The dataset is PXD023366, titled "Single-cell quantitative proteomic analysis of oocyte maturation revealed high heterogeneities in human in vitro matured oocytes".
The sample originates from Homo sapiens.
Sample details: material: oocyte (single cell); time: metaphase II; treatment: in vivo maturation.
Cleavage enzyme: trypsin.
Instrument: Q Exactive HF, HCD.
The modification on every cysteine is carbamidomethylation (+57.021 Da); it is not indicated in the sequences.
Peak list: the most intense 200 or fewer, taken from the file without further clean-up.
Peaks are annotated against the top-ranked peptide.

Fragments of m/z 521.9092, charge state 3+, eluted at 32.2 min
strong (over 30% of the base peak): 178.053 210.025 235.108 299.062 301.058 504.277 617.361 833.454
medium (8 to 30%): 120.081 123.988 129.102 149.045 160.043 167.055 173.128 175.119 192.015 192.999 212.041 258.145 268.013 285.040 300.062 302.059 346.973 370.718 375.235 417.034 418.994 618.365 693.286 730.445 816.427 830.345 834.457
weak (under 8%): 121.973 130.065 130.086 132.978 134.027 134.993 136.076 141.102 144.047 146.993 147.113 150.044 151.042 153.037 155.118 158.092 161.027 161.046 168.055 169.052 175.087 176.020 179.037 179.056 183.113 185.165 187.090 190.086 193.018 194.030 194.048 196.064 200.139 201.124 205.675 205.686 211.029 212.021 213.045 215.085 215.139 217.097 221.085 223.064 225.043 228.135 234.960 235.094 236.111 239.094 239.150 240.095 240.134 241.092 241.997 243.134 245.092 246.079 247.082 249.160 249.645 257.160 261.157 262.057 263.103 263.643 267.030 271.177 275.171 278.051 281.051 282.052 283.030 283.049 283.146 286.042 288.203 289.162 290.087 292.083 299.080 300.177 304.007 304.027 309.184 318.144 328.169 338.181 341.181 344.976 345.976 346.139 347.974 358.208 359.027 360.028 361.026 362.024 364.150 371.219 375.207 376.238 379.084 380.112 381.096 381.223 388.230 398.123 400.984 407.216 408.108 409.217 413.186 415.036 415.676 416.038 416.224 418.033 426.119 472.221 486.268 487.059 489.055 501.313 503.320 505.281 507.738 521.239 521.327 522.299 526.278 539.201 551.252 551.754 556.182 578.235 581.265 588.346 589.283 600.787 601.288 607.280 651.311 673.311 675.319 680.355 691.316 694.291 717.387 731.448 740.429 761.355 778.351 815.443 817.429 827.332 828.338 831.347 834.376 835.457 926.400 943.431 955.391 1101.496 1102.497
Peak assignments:
* 147.113 = y1
* 275.171 = y2
* 693.286 = y6
* 830.345 = y7
* 415.676 = y7^2
* 943.431 = y8
* 472.221 = y8^2
* 507.738 = y9^2
* 1101.496 = y10
* 551.252 = y10^2
* 600.787 = y11^2
* 651.311 = y12^2
* 263.103 = b2
* 364.150 = b3
* 129.102 = y1-H2O
* 130.086 = y1-NH3
* 257.160 = y2-H2O
* 258.145 = y2-NH3
* 187.090 = y3-NH3^2
* 926.400 = y8-NH3
* 245.092 = b2-H2O
* 346.139 = b3-H2O
* 235.108 = a2
* 120.081 = imm(F)
* 236.111 = a2+i
* 551.754 = y10^2+i
* 601.288 = y11^2+i
* 694.291 = y6+i
* 831.347 = y7+i
* 1102.497 = y10+i
Putative peptide: DFTVSALHGDMDQK (90%)
Monoisotopic mass: 1562.7035 Da | Precursor mass error: +1.4 ppm | Share of listed intensity explained: 15% | Backbone bonds with an ion: 9 of 13 | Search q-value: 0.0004 | Source protein: Eukaryotic initiation factor 4A-II (EIF4A2, Q14240) | Neutral mass: 1562.706 Da